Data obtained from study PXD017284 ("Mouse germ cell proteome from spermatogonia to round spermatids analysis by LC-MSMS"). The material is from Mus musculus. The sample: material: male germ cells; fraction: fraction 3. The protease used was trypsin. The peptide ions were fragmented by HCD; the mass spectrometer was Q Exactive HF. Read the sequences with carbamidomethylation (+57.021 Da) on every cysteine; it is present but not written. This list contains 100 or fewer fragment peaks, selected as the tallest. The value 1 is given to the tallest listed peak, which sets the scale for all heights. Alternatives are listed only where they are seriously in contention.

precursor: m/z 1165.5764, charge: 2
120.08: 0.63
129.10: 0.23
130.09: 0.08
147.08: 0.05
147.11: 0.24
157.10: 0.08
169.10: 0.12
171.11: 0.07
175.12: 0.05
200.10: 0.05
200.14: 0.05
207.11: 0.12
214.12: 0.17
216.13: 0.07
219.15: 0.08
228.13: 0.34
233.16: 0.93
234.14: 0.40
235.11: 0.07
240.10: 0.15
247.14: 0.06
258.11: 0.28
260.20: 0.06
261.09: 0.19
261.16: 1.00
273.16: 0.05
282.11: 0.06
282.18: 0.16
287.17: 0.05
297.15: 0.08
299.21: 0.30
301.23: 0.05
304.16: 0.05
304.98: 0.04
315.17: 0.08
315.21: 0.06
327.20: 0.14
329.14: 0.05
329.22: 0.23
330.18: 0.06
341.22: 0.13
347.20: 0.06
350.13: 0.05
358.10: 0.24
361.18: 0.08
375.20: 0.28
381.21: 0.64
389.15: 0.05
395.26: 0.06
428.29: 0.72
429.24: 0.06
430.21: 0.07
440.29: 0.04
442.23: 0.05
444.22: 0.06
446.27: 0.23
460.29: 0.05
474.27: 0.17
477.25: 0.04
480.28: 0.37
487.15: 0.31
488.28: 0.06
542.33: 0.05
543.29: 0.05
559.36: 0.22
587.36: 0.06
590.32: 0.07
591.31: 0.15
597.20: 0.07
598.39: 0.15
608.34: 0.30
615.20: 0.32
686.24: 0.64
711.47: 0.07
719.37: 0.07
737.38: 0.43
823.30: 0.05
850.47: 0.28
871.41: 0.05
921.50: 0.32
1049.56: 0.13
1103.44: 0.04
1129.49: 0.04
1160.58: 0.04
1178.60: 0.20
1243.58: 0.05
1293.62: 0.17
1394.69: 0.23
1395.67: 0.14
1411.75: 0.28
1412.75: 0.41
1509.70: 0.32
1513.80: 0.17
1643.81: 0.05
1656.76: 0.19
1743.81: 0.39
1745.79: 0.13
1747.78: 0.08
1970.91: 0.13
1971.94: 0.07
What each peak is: y_1 +K = 147.11 | y_2 +S = 234.14 | y_3 +F = 381.21 | y_4 +V = 480.28 | y_5 +Q = 608.34 | y_6 +E = 737.38 | y_7 +L = 850.47 | y_8 +A = 921.50 | y_9 +Q = 1049.56 | y_10 +E = 1178.60 | y_11 +N(deam) = 1293.62 | y_12 +T = 1394.69 | y_13 +D = 1509.70 | y_14 +F = 1656.76 | y_15 +S = 1743.81 | y_18 +GGL = 1970.91 | b_2 +LF = 261.16 | b_5 +VGG = 474.27 | b_6 +L = 587.36 | y_1-H2O = 129.10 | y_1-NH3 = 130.09 | y_2-H2O = 216.13 | y_5-H2O = 590.32 | y_5-NH3 = 591.31 | y_6-H2O = 719.37 | a_2 = 233.16 | a_5 = 446.27 | a_6 = 559.36 | internal VG = 157.10 | internal GL = 171.11 | internal QA = 200.10 | internal QV-CO = 200.14 | internal SF-CO = 207.11 | internal VGG = 214.12 | internal FV-CO = 219.15 | internal QV = 228.13 | internal SF = 235.11 | internal EQ-H2O = 240.10 | internal FV = 247.14 | internal EQ = 258.11 | internal FVG = 304.16 | internal GGLS = 315.17 | internal VGGL = 327.20 | internal EQA = 329.14 | internal SFD = 350.13 | internal FVGG = 361.18 | internal QVF = 375.20 | internal EQAL = 442.23 | F immonium = 120.08
Suggested sequence: LFVGGLSFDTN(deam)EQALEQVFSK
Estimated probability: 0.99
Competing matches: none
PTMs: deamidation on N11 | Molecular formula: C106H160N24O35 | Intensity explained: 63% | Backbone bonds with an ion: 18 of 20 | Protein: Cold-inducible RNA-binding protein (Cirbp, P60824) | Taxon: Mus musculus